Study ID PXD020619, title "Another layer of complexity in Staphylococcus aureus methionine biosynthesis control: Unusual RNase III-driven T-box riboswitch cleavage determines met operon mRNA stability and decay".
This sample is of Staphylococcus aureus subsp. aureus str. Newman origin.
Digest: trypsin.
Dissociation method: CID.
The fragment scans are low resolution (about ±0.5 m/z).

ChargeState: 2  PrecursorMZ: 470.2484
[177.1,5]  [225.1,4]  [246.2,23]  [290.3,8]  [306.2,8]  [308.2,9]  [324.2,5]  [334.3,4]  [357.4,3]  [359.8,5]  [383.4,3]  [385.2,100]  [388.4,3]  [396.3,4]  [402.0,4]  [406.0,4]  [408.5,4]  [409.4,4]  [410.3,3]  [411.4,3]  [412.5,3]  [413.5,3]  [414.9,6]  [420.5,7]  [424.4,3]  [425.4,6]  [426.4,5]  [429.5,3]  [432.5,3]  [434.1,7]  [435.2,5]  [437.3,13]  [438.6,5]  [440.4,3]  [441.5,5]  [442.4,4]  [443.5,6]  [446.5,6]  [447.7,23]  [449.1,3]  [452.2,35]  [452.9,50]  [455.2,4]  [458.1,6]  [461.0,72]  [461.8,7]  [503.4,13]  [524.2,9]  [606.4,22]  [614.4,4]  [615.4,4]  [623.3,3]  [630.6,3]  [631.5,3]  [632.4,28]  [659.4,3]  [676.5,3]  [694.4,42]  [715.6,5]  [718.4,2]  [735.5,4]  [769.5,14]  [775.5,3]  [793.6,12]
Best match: GIHEGAEVK
Match probability: 99%
Alternatives: n/a
Modifications: none | Monoisotopic mass: 938.4821 Da | Error: +0.1 ppm | Bonds covered: 5 of 8 | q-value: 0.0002 | Protein's organism: Staphylococcus aureus | Residues the ladder does not order: G1-I2, G5-E7
Fragment annotation: {"246.2": "y2", "503.4": "y5", "632.4": "y6", "769.5": "y7", "385.2": "y7^2", "308.2": "b3", "437.3": "b4", "694.4": "b7", "793.6": "b8", "614.4": "y6-H2O", "615.4": "y6-NH3", "290.3": "b3-H2O", "676.5": "b7-H2O", "775.5": "b8-H2O", "461.0": "prec-H2O^2"}